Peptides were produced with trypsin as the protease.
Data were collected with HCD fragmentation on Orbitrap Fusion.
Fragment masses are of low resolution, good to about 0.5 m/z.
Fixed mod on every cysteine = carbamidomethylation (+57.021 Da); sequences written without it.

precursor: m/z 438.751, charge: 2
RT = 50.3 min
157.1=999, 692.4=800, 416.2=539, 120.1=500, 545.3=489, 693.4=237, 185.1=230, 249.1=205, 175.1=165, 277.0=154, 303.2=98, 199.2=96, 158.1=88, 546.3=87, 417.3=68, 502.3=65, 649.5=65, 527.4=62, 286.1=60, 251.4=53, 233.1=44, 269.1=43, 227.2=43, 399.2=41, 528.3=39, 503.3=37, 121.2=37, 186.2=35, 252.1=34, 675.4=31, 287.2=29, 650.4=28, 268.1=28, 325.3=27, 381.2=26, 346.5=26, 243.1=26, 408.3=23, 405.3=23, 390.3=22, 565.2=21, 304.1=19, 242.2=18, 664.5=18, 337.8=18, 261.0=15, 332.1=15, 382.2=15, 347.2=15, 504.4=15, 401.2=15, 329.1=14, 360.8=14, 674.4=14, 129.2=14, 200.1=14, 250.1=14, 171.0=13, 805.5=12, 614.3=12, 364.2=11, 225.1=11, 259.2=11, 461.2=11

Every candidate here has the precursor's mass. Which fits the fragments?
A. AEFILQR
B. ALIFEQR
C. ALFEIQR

Answer C: ALFEIQR.

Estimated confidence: 99%
Marked peaks: 157.1 -> a2 | 692.4 -> y5 | 416.2 -> y3 | 120.1 -> Imm-F | 545.3 -> y4 | 693.4 -> y5 isotope | 185.1 -> b2 | 175.1 -> y1 | 303.2 -> y2 | 546.3 -> y4 isotope | 417.3 -> y3 isotope | 286.1 -> y2-NH3 | 399.2 -> y3-NH3 | 675.4 -> y5-NH3